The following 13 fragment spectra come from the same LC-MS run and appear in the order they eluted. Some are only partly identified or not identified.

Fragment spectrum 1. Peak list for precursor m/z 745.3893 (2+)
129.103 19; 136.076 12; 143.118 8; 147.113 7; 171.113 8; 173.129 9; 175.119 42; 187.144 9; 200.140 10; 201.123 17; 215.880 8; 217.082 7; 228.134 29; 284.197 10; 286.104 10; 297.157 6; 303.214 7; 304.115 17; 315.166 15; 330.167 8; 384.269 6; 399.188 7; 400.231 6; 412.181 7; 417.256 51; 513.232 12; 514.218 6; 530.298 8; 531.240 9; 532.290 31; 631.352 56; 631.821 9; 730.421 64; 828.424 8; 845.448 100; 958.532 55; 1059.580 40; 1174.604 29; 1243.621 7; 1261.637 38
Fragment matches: {"y7+": 845.448, "y6+": 730.421, "y5+": 631.352, "y8+": 958.532, "y3+": 417.256, "y1+": 175.119, "y9+": 1059.580, "y11+": 1261.637, "y10+": 1174.604, "b3+": 228.134, "int. IS": 201.123, "int. SDT": 304.115, "b4+": 315.166, "b6-H2O+": 513.232, "a3+": 200.140, "int. SDT-H2O": 286.104, "int. IS-CO": 173.129, "b6+": 531.240, "y7-NH3+": 828.424, "int. GI": 171.113, "y9++": 530.298, "int. GI-CO": 143.118, "int. DTL": 330.167, "b5-H2O+": 412.181, "int. DT": 217.082, "y11-H2O+": 1243.621, "y2+": 303.214, "y3-NH3+": 400.231, "b4-H2O+": 297.157}
Assignment: GGISDTLDVVDNKR at M+1 (0.99)
PTMs: none
Neutral mass: 1488.764 Da (M+1 peak)
Order taken from the database: G1-I3, V10-D11

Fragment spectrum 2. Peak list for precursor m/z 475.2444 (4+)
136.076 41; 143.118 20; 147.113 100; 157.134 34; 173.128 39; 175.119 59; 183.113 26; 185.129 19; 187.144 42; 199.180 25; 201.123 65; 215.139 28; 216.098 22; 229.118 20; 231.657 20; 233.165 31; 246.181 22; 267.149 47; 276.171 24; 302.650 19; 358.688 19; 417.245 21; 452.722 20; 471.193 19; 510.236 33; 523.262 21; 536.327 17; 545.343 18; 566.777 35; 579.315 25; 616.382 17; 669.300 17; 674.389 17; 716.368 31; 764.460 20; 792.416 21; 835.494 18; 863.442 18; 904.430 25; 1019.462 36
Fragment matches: {"y1+": 147.113, "y10-NH3++": 566.777, "y6+": 716.368, "y5+": 579.315, "b2+": 276.171, "y2+": 246.181, "y9-NH3++": 523.262, "y6++": 358.688, "y7+": 863.442}
Assignment: FKTLEESQAFHDAFVK at M+1 (0.90)
PTMs: none
Neutral mass: 1896.948 Da (M+1 peak)
Order taken from the database: F1-K2, T3-A9, D12-F14

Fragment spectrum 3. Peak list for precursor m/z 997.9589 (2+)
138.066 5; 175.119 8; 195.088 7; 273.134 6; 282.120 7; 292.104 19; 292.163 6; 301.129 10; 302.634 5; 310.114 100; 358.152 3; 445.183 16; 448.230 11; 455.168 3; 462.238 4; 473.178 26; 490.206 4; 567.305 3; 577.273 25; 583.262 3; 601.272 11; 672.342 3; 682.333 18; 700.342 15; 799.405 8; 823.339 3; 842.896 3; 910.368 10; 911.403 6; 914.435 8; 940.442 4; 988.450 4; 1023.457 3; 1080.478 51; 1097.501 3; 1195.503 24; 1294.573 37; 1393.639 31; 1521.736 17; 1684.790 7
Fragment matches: {"b3+": 310.114, "y9+": 1080.478, "y11+": 1294.573, "y12+": 1393.639, "b4+": 473.178, "y4+": 577.273, "y10+": 1195.503, "b3-H2O+": 292.104, "b6-H2O+": 682.333, "y13+": 1521.736, "a4+": 445.183, "b6+": 700.342, "b5+": 601.272, "y3+": 448.230, "y7+": 910.368, "int. HY": 301.129, "y1+": 175.119, "b8+": 914.435, "b7+": 799.405, "y14+": 1684.790, "a3+": 282.120, "int. GH": 195.088, "int. HY-CO": 273.134, "int. YK": 292.163, "parent-H2O++": 988.450, "y8+": 1023.457, "int. GHY": 358.152, "y14++": 842.896, "y6+": 823.339, "b5-H2O+": 583.262, "b4-H2O+": 455.168, "a6+": 672.342}
Assignment: DGHYKVVDGLSMDEWSR at M+1 (0.99)
PTMs: none
Neutral mass: 1993.903 Da (M+1 peak)
Order taken from the database: D1-H3, M12-D13, W15-S16

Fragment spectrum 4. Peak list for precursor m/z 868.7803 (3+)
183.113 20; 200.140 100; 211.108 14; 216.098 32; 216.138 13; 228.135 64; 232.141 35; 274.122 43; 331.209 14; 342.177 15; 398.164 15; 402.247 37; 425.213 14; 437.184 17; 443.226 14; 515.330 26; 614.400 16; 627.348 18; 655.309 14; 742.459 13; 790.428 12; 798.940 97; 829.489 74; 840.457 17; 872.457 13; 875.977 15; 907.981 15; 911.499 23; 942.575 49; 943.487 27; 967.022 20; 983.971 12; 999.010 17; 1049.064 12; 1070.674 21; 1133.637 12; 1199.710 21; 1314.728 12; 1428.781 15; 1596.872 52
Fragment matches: {"a2+": 200.140, "y15++": 798.940, "y8+": 829.489, "b2+": 228.135, "y15+": 1596.872, "y9+": 942.575, "y4+": 402.247, "y2+": 232.141, "int. NT": 216.098, "y18++": 943.487, "y5+": 515.330, "y18-CH4SO++": 911.499, "y11+": 1199.710, "y10+": 1070.674, "y16-CH4SO++": 840.457, "y19-NH3++": 999.010, "y6+": 614.400, "int. PAND": 398.164, "y17-CH4SO++": 875.977, "b3+": 342.177, "y13+": 1428.781, "y17++": 907.981, "b2-NH3+": 211.108, "b4-H2O+": 425.213, "int. PANDEK": 655.309, "b4+": 443.226, "y3+": 331.209, "y16++": 872.457, "y7+": 742.459, "y12+": 1314.728, "y15-NH3++": 790.428}
Assignment: NLNTFQAAM[Oxidation]PANDEKISQVIAVGR at M+1 (0.99)
PTMs: oxidation on M9
Neutral mass: 2603.319 Da (M+1 peak)
Order taken from the database: N1-L2, F5-Q6, P10-A11, G23-R24

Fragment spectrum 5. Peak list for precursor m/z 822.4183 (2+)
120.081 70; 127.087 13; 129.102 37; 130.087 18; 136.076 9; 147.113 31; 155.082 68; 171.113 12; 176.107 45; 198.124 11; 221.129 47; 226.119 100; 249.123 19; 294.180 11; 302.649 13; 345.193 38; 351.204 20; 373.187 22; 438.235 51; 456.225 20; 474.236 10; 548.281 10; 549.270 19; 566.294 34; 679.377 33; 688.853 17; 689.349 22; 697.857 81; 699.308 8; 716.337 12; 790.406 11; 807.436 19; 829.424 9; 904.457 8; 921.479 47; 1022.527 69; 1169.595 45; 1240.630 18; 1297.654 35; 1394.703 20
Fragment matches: {"int. PGA": 226.119, "y13++": 697.857, "immonium F": 120.081, "y9+": 1022.527, "int. PG": 155.082, "y4+": 438.235, "a2+": 221.129, "y8+": 921.479, "y10+": 1169.595, "y1-H2O+": 129.102, "y12+": 1297.654, "y5+": 566.294, "y6+": 679.377, "y1+": 147.113, "int. PGAF": 373.187, "y13-NH3++": 689.349, "b5-H2O+": 456.225, "y13+": 1394.703, "y3+": 351.204, "y5-NH3+": 549.270, "y7+": 807.436, "b2+": 249.123, "y11+": 1240.630, "y1-NH3+": 130.087, "y13-H2O++": 688.853, "int. PG-CO": 127.087, "y2+": 294.180, "y7-NH3+": 790.406, "b5+": 474.236, "y5-H2O+": 548.281, "y8-NH3+": 904.457}
Assignment: FTPGAFTNQIQSGFK at M+1 (0.99)
PTMs: none
Neutral mass: 1642.822 Da (M+1 peak)
Order taken from the database: F1-T2

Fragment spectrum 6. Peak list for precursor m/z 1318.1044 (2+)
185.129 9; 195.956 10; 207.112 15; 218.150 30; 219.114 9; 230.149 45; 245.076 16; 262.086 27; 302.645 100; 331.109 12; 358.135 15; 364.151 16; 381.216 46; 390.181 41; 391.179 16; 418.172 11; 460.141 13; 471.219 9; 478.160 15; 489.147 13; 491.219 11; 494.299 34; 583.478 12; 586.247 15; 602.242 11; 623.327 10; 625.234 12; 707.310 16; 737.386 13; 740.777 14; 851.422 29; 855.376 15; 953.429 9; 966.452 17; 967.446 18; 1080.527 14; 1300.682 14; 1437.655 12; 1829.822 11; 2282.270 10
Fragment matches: {"y3+": 381.216, "b2+": 230.149, "b3+": 390.181, "y4+": 494.299, "y2+": 218.150, "y7+": 851.422, "y8+": 966.452, "int. SEF": 364.151, "b6+": 707.310, "int. NNE": 358.135, "int. C[Carbamidomethyl]TSE": 478.160, "int. DEED": 489.147, "y6+": 737.386, "b4+": 491.219, "y5+": 623.327, "b8+": 953.429, "int. NNEL": 471.219}
Assignment: TKC[Carbamidomethyl]TSEFVDEEDLLDNNELYAK at M+2 (0.98)
PTMs: carbamidomethylation on C3
Neutral mass: 2634.194 Da (M+2 peak)
Order taken from the database: T1-K2, S5-E6, F7-V8, D9-L14, A21-K22

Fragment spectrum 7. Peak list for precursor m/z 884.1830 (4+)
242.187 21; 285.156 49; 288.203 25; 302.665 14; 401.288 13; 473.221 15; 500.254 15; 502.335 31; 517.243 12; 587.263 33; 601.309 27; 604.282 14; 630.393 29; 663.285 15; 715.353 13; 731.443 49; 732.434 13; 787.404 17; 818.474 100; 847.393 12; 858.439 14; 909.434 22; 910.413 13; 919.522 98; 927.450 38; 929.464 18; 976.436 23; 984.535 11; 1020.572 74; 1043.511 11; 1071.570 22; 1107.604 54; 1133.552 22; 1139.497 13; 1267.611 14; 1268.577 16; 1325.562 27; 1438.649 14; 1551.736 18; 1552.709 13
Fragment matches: {"y7+": 818.474, "y8+": 919.522, "y9+": 1020.572, "y10+": 1107.604, "y6+": 731.443, "b3+": 285.156, "y16++": 927.450, "int. PPMFN": 587.263, "y4+": 502.335, "y5+": 630.393, "b12+": 1325.562, "y2+": 288.203, "b9+": 976.436, "b20++": 1133.552, "int. IK": 242.187, "b14+": 1551.736, "b12++": 663.285, "int. PPMF": 473.221, "y11+": 1267.611, "b13+": 1438.649, "b6+": 604.282, "b7-NH3+": 715.353, "y3+": 401.288, "b10+": 1139.497, "b8+": 847.393, "b5+": 517.243}
Assignment: GVQMTSKDEYEGIIKPPMFNC[Carbamidomethyl]STTSTQTLIR at M+1 (0.99)
PTMs: carbamidomethylation on C21
Neutral mass: 3532.703 Da (M+1 peak)
Order taken from the database: G1-Q3, M4-T5, K7-D8, E11-G12, P16-N20, I30-R31

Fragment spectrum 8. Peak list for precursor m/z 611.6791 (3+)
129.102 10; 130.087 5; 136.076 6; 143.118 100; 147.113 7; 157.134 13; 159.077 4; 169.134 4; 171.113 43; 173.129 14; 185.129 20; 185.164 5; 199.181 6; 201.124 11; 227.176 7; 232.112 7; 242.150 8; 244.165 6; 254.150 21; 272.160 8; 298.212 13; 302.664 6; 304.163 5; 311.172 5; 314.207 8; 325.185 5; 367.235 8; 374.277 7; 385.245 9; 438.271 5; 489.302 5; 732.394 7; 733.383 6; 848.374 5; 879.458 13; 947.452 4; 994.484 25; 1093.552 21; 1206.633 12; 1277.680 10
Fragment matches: {"a2+": 143.118, "b2+": 171.113, "y8+": 994.484, "int. LAS-H2O": 254.150, "y9+": 1093.552, "int. LA": 185.129, "int. SI-CO": 173.129, "int. ILA": 298.212, "y7+": 879.458, "int. LA-CO": 157.134, "y10+": 1206.633, "int. SI": 201.124, "y1-H2O+": 129.102, "y11+": 1277.680, "int. LASI": 385.245, "b3+": 242.150, "int. LAS": 272.160, "int. SIL": 314.207, "int. IL": 227.176, "y1+": 147.113, "y6+": 732.394, "y3+": 374.277, "int. IL-CO": 199.181, "b4-H2O+": 311.172, "y1-NH3+": 130.087, "y4+": 489.302, "int. AS": 159.077}
Assignment: GLASILALVDFNEDKVK at M+1 (0.99)
PTMs: none
Neutral mass: 1832.015 Da (M+1 peak)
Order taken from the database: G1-L2, S4-L6, N12-E13, K15-V16

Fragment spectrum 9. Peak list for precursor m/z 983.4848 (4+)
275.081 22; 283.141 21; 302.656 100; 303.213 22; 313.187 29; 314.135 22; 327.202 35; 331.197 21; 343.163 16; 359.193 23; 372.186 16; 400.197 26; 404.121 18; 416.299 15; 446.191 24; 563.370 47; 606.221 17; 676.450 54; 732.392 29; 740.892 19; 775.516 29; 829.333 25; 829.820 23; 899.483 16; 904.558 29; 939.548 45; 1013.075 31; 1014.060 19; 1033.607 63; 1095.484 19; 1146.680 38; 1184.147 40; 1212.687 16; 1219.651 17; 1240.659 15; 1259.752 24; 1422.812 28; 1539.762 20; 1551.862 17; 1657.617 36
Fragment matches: {"y8+": 1033.607, "y5+": 676.450, "y4+": 563.370, "y15++": 939.548, "y19++": 1184.147, "y9+": 1146.680, "int. PTK": 327.202, "y16++": 1013.075, "y6+": 775.516, "y7+": 904.558, "int. PTKEYL": 732.392, "y11+": 1422.812, "b4+": 446.191, "y10+": 1259.752, "int. TKE": 359.193, "b3-H2O+": 314.135, "y2+": 303.213, "int. NC[Carbamidomethyl]": 275.081, "int. ENC[Carbamidomethyl]": 404.121, "b5+": 606.221, "y12+": 1551.862, "int. N[Deamidated]NL": 343.163, "y3+": 416.299}
Assignment: TTENC[Carbamidomethyl]AGDGVTDN[Deamidated]NLNEVFPTKEYLIEEVLFLRK at M+1 (0.45); alternatively TTENC[Carbamidomethyl]AGDGVTDNN[Deamidated]LNEVFPTKEYLIEEVLFLRK at M+1 (0.30); alternatively TTENC[Carbamidomethyl]AGDGVTDNNLNEVFPTKEYLIEEVLFLRK at M+2 (0.10)
Neutral mass: 3929.910 Da (M+1 peak)

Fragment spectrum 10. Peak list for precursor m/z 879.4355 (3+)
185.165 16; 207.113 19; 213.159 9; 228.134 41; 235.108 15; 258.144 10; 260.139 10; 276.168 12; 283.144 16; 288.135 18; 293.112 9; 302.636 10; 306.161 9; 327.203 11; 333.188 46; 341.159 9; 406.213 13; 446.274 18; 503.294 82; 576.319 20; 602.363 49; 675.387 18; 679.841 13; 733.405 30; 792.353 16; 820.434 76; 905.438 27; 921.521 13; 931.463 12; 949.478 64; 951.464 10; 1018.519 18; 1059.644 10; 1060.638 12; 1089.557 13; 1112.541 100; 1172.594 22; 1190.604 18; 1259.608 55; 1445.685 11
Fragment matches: {"y10+": 1112.541, "y5+": 503.294, "y8+": 820.434, "y9+": 949.478, "y11+": 1259.608, "y6+": 602.363, "y3+": 333.188, "int. GIG": 228.134, "y7+": 733.405, "b8+": 905.438, "b11-H2O+": 1172.594, "a2+": 207.113, "int. TW": 288.135, "y4+": 446.274, "b11+": 1190.604, "b9+": 1018.519, "b7+": 792.353, "b2+": 235.108, "b10+": 1089.557, "b12-H2O++": 679.841, "y9-H2O+": 931.463, "y2+": 276.168, "y12+": 1445.685, "int. VGIG": 327.203, "int. TW-CO": 260.139, "int. YE": 293.112}
Assignment: YAEDKNALLATWFYESMVGIGTR at M+1 (0.99)
PTMs: none
Neutral mass: 2635.285 Da (M+1 peak)
Order taken from the database: Y1-A2, E3-A7, T22-R23

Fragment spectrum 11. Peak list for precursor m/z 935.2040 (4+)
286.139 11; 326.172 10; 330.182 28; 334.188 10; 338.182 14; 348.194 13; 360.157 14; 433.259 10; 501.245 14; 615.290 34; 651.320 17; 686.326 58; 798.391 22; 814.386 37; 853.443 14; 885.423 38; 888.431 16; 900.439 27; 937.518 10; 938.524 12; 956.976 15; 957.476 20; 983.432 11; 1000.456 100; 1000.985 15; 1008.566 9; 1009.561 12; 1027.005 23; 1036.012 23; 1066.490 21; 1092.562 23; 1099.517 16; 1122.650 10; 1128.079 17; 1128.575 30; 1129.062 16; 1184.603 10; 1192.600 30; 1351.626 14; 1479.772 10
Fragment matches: {"b12++": 686.326, "y6+": 798.391, "y8+": 1066.490, "y5+": 651.320, "y15++": 888.431, "int. DPF": 360.157, "y11+": 1351.626, "int. VDA": 286.139, "int. PVE": 326.172, "int. PVH": 334.188, "int. PVHV": 433.259}
Assignment: GFETMDPFIPVHVLNYTPVEVDAVMHFYAQNR at M+1 (0.55)
Neutral mass: 3736.787 Da (M+1 peak)

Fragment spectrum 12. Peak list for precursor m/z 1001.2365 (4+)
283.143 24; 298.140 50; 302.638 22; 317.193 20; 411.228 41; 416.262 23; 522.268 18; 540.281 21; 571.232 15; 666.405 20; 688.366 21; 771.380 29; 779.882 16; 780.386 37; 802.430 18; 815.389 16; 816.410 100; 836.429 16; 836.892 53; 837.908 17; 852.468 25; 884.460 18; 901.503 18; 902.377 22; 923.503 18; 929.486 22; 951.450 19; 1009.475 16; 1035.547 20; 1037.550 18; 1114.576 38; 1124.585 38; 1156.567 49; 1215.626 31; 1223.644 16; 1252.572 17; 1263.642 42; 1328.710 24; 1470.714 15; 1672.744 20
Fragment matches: {"int. PAE": 298.140, "y22++": 1156.567, "y11+": 1124.585, "y15++": 771.380, "y8+": 852.468, "y4+": 416.262, "y3+": 317.193, "y6+": 666.405, "y18++": 951.450, "y10+": 1037.550, "b6+": 802.430, "b7+": 901.503, "b7-NH3+": 884.460, "y9+": 923.503, "y12+": 1223.644, "y14+": 1470.714}
Assignment: LQLWNFVTGEQ[Deamidated]LEMPAEILC[Carbamidomethyl]SASC[Carbamidomethyl]VSNAGEHIVAAR (0.55); alternatively LQLWNFVTGEQLEMPAEILC[Carbamidomethyl]SASC[Carbamidomethyl]VSNAGEHIVAAR at M+1 (0.25); alternatively LQLWN[Deamidated]FVTGEQLEMPAEILC[Carbamidomethyl]SASC[Carbamidomethyl]VSNAGEHIVAAR (0.05)
Neutral mass: 4000.917 Da

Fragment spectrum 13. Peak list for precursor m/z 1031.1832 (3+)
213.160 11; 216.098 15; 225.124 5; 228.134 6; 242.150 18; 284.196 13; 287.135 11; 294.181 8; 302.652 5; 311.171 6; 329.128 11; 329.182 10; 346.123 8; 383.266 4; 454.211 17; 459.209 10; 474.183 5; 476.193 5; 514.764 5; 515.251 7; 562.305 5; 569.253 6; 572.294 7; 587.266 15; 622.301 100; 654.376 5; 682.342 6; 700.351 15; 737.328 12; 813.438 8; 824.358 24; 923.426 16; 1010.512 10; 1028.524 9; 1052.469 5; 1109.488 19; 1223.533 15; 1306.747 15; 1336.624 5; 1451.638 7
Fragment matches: {"y5+": 622.301, "y7+": 824.358, "y10+": 1109.488, "b2+": 242.150, "y3+": 454.211, "y8+": 923.426, "b6+": 700.351, "int. QS": 216.098, "b5+": 587.266, "y11+": 1223.533, "y6+": 737.328, "int. PAC[Carbamidomethyl]": 329.128, "int. IV": 213.160, "int. SQA": 287.135, "b9-H2O+": 1010.512, "b3+": 329.182, "int. SEEI": 459.209, "b9+": 1028.524, "b7+": 813.438, "y2+": 294.181, "int. SEE": 346.123, "y13+": 1451.638, "b6-H2O+": 682.342, "b3-H2O+": 311.171, "b5-H2O+": 569.253, "int. IN": 228.134, "b2-NH3+": 225.124, "int. PAC[Carbamidomethyl]F": 476.193, "y9+": 1052.469, "y12+": 1336.624, "int. QSEE": 474.183}
Assignment: IQSEEIINTIVSQALDLNGEVSDPAC[Carbamidomethyl]FK at M+1 (0.98)
PTMs: carbamidomethylation on C26
Neutral mass: 3090.528 Da (M+1 peak)
Order taken from the database: I1-Q2, N8-T9, I10-L15, P24-A25, F27-K28

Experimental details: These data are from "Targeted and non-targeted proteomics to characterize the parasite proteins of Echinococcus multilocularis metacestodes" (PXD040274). The specimen is from Echinococcus multilocularis. Proteins were proteolysed with trypsin. Fragmentation was carried out by HCD.